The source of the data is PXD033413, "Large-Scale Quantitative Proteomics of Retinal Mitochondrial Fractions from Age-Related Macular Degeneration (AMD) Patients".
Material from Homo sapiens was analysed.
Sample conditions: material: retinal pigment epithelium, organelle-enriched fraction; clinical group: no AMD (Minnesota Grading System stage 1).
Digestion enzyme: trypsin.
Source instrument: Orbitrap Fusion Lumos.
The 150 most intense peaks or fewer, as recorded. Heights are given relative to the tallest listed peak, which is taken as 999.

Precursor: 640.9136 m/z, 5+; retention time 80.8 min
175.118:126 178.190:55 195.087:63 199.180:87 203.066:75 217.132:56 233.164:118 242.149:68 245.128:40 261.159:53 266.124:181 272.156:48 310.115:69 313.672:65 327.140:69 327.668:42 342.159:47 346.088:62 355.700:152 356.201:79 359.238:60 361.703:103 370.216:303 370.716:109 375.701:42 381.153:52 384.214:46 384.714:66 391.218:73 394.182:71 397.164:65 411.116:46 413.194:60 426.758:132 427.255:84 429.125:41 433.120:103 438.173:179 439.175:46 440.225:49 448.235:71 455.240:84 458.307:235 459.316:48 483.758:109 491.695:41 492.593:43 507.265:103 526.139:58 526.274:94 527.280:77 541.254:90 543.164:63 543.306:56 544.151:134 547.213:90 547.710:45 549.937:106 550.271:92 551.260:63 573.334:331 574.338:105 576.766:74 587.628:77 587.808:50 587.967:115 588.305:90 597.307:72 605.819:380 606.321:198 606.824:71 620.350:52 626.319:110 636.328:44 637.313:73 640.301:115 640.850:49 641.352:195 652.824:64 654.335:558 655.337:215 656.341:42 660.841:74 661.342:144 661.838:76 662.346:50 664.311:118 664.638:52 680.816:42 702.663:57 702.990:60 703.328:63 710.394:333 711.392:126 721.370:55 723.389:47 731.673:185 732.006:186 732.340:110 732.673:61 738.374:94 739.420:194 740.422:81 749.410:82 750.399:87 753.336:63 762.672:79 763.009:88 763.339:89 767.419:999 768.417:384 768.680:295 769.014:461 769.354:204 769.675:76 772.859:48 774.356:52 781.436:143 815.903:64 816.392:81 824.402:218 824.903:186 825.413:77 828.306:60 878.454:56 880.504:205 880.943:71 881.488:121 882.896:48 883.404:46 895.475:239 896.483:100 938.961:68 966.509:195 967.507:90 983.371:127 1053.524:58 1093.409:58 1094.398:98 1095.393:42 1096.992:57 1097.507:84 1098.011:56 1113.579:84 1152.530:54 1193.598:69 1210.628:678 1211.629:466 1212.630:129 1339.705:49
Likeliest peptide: LFGHAQLIQSDDDIGDHQPFANAHDVLAR [99%]
Precursor error: -3.7 ppm
Share of listed intensity explained: 66%
Cleavages seen: 22 of 28
Identified fragments: 175.118 (y1) | 195.087 (internal-GH) | 203.066 (internal-SD) | 217.132 (internal-PF-CO) | 233.164 (a2) | 242.149 (internal-QL) | 245.128 (internal-PF) | 261.159 (b2) | 266.124 (internal-HQ) | 310.115 (internal-GDH) | 327.668 (b6²⁺) | 346.088 (internal-DDD) | 355.700 (y6²⁺) | 356.201 (y6²⁺ M+1) | 359.238 (y3) | 375.701 (b7-NH3²⁺) | 381.153 (internal-DHQ) | 384.214 (b7²⁺) | 391.218 (y7²⁺) | 394.182 (internal-GHAQ) | 413.194 (internal-FGHA) | 433.120 (internal-SDDD) | 438.173 (internal-GDHQ) | 439.175 (internal-GDHQ M+1) | 448.235 (y8²⁺) | 455.240 (b4) | 458.307 (y4) | 483.758 (y9²⁺) | 492.593 (y13³⁺) | 526.274 (b5) | 549.937 (y15³⁺) | 550.271 (y15³⁺ M+1) | 573.334 (y5) | 574.338 (y5 M+1) | 587.628 (y16³⁺) | 587.967 (y16³⁺ M+1) | 588.305 (y16³⁺ M+2) | 597.307 (b11-NH3²⁺) | 605.819 (b11²⁺) | 606.321 (b11²⁺ M+1) | 606.824 (b11²⁺ M+2) | 636.328 (b6-H2O) | 637.313 (parent-H2O⁵⁺) | 654.335 (b6) | 655.337 (b6 M+1) | 656.341 (b6 M+2) | 660.841 (y12-H2O²⁺) | 661.342 (y12-NH3²⁺) | 661.838 (y12-NH3²⁺ M+1) | 664.311 (b18³⁺) | 702.663 (y19³⁺) | 710.394 (y6) | 711.392 (y6 M+1) | 731.673 (y20³⁺) | 732.006 (y20³⁺ M+1) | 732.340 (y20³⁺ M+2) | 732.673 (y20³⁺ M+3) | 738.374 (y13²⁺) | 739.420 (a7) | 740.422 (a7 M+1) | 749.410 (b7-H2O) | 750.399 (b7-NH3) | 767.419 (b7) | 768.417 (b7 M+1) | 774.356 (y21³⁺) | 781.436 (y7) | 824.402 (y15²⁺) | 824.903 (y15²⁺ M+1) | 878.454 (y8-NH3) | 880.504 (b8) | 880.943 (y16²⁺) | 895.475 (y8) | 896.483 (y8 M+1) | 966.509 (y9) | 967.507 (y9 M+1) | 1096.992 (y20²⁺) | 1113.579 (y10) | 1193.598 (b11-NH3) | 1210.628 (b11) | 1211.629 (b11 M+1) | 1212.630 (b11 M+2)